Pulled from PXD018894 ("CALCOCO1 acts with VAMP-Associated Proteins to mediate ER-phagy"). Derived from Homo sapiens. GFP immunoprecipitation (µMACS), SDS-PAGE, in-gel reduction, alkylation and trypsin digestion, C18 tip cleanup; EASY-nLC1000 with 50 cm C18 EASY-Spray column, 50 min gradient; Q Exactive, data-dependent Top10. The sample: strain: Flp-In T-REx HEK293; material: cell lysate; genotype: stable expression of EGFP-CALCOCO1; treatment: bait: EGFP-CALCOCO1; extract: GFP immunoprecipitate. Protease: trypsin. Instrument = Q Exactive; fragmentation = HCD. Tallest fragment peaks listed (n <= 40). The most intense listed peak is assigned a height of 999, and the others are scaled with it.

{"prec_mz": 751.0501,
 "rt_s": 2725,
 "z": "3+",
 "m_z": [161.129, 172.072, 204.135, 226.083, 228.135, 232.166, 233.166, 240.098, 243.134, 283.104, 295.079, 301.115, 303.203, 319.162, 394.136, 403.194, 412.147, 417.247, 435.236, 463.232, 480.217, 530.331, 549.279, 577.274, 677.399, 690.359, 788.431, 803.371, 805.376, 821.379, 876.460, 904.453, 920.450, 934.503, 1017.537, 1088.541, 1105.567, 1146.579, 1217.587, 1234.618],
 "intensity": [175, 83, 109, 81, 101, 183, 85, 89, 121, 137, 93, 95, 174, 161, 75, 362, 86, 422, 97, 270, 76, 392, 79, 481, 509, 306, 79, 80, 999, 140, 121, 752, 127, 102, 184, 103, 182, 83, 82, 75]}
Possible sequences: none found
Neutral mass: 2250.128 Da